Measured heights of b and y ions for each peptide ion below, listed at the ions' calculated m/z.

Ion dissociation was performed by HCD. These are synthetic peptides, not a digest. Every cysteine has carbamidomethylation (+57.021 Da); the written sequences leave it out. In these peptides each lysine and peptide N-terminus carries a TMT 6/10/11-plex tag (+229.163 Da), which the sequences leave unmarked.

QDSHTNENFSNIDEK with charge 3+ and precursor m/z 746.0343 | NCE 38
120.0811 16 immonium F
349.1770 37 b4++
358.2288 13 b1+
376.2757 64 y1+
399.7008 36 b5++
456.7223 46 b6++
473.2557 81 b2+
505.3183 98 y2+
521.2436 63 b7++
560.2878 66 b3+
578.2650 65 b8++
620.3453 100 y3+
651.7993 23 b9++
695.3152 6 b10++
697.3467 47 b4+
733.4293 34 y4+
798.3943 18 b5+
847.4723 36 y5+
912.4373 8 b6+
934.5043 44 y6+
1041.4799 6 b7+
1081.5728 11 y7+
1155.5228 4 b8+
1195.6156 6 y8+

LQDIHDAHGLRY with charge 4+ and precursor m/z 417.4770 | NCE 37
182.0812 1 y1+
323.1770 15 y5++
323.4948 9 y8+++
338.1823 7 y2+
343.2543 42 b1+
358.6956 3 y6++
361.1894 1 y9+++
416.2090 6 y7++
418.7450 4 b5++
451.2664 7 y3+
471.3128 29 b2+
476.2585 15 b6++
484.7385 22 y8++
508.2878 64 y4+
511.7770 2 b7++
586.3398 100 b3+
645.3467 15 y5+
699.4238 13 b4+
716.3839 24 y6+
831.4108 24 y7+
968.4697 1 y8+

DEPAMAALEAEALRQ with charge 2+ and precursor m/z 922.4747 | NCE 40
147.0764 8 y1+
303.1775 7 y2+
345.1971 100 b1+
416.2616 4 y3+
474.2397 58 b2+
487.2987 25 y4+
571.2925 13 b3+
616.3413 2 y5+
642.3297 34 b4+
687.3784 23 y6+
773.3701 25 b5+
816.4210 8 y7+
844.4072 23 b6+
849.4401 3 b14++
915.4443 32 b7+
929.5051 5 y8+
1000.5422 8 y9+
1028.5284 8 b8+
1071.5793 8 y10+
1157.5710 7 b9+
1202.6198 5 y11+
1228.6082 2 b10+
1273.6569 4 y12+
1357.6508 3 b11+
1370.7097 23 y13+
1428.6879 1 b12+
1499.7522 10 y14+
1541.7719 2 b13+

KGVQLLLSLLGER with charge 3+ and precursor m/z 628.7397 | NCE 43
175.1190 44 y1+
294.2177 4 b1++
304.1616 2 y2+
322.7284 15 b2++
361.1830 9 y3+
372.2626 28 b3++
436.2919 100 b4++
474.2671 11 y4+
492.8340 70 b5++
549.3760 52 b6++
587.3511 6 y5+
605.9180 24 b7++
644.4496 3 b2+
649.4340 32 b8++
674.3832 31 y6+
705.9761 3 b9++
743.5180 4 b3+
787.4672 27 y7+
871.5765 8 b4+
900.5513 20 y8+
984.6606 4 b5+
1013.6354 11 y9+
1097.7446 2 b6+
1141.6940 7 y10+
1240.7623 2 y11+
1297.7838 6 y12+

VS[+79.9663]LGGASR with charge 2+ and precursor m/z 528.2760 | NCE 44
175.1190 100 y1+
262.1510 13 y2+
329.2386 53 b1+
333.1881 5 y3+
390.2096 10 y4+
447.2310 26 y5+
496.2370 4 b2+
560.3151 24 y6+
609.3210 2 b3+
666.3425 1 b4+
723.3640 5 b5+
794.4011 1 b6+

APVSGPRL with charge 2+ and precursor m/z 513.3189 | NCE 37
132.1019 3 y1+
301.2073 81 b1+
363.2189 3 y7++
385.2558 4 y3+
398.2601 4 b2+
442.2773 6 y4+
447.7716 32 b7++
497.3285 32 b3+
529.3093 10 y5+
584.3605 31 b4+
628.3777 5 y6+
641.3820 46 b5+
725.4304 100 y7+

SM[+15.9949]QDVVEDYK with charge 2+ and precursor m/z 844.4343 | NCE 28
317.2022 10 b1+
376.2757 17 y1+
464.2376 5 b2+
539.3391 100 y2+
592.2962 4 b3+
654.3660 16 y3+
707.3232 24 b4+
783.4086 15 y4+
806.3916 8 b5+
882.4770 16 y5+
905.4600 10 b6+
981.5454 29 y6+
1034.5026 6 b7+
1096.5724 5 y7+
1149.5295 37 b8+
1224.6310 4 y8+
1312.5929 3 b9+

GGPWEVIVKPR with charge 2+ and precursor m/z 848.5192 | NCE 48
175.1190 36 y1+
272.1717 42 y2+
287.1917 65 b1+
344.2131 65 b2+
441.2659 10 b3+
627.3452 26 b4+
629.4296 9 y3+
728.4980 6 y4+
756.3878 100 b5+
841.5821 8 y5+
855.4562 43 b6+
968.5403 20 b7+
1067.6086 7 b8+
1069.6931 5 y7+
1255.7725 3 y8+
1352.8252 4 y9+
1409.8467 4 y10+

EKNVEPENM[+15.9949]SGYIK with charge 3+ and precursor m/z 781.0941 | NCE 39
358.7390 4 b2++
359.2128 8 b1+
376.2757 62 y1+
415.7604 32 b3++
465.2946 33 b4++
489.3598 38 y2+
529.8160 100 b5++
578.3423 16 b6++
642.8636 28 b7++
652.4232 14 y3+
699.8851 29 b8++
709.4446 31 y4+
716.4707 5 b2+
796.4766 29 y5+
830.5136 15 b3+
845.4296 1 b11++
929.5820 10 b4+
943.5120 2 y6+
1058.6246 26 b5+
1283.6503 2 y9+
1284.7200 3 b7+

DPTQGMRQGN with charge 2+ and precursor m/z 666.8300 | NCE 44
133.0608 15 y1+
190.0822 2 y2+
318.1408 3 y3+
345.1971 100 b1+
442.2499 4 b2+
508.2632 4 b7++
543.2976 12 b3+
605.2824 2 y5+
662.3039 4 y6+
671.3562 16 b4+
728.3776 22 b5+
790.3624 3 y7+
859.4181 6 b6+
891.4101 3 y8+
988.4629 33 y9+

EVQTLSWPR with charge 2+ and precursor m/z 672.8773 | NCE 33
175.1190 33 y1+
272.1717 67 y2+
359.2128 100 b1+
458.2812 33 b2+
687.3875 33 b4+
887.5035 67 b6+
986.5418 33 y8+

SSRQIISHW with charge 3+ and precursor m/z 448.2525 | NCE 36
205.0972 32 y1+
280.6713 28 b3++
317.2022 8 b1+
342.1561 17 y2+
344.7006 43 b4++
401.2426 50 b5++
404.2343 11 b2+
429.1881 9 y3+
457.7847 51 b6++
501.3007 100 b7++
560.3354 18 b3+
569.8301 14 b8++
688.3940 6 b4+
801.4780 22 b5+
914.5621 12 b6+
1001.5941 31 b7+

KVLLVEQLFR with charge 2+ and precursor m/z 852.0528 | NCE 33
175.1190 79 y1+
322.1874 13 y2+
506.3702 20 b5++
563.3300 72 y4+
570.8915 28 b6++
587.4281 57 b1+
634.9208 100 b7++
686.4965 28 b2+
691.4628 72 b8++
692.3726 13 y5+
764.9970 42 b9++
791.4410 15 y6+
799.5806 23 b3+
904.5251 15 y7+
912.6647 21 b4+
1011.7330 29 b5+
1017.6091 25 y8+
1116.6776 50 y9+
1140.7756 44 b6+
1268.8342 12 b7+
1381.9183 16 b8+
1528.9867 11 b9+

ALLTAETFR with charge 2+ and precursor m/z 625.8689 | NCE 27
175.1190 100 y1+
301.2073 70 b1+
414.2914 50 b2+
423.2350 90 y3+
527.3754 50 b3+
628.4232 30 b4+
699.4603 30 b5+
724.3624 40 y6+
828.5028 80 b6+
837.4465 40 y7+
929.5505 40 b7+
950.5306 40 y8+
1076.6189 10 b8+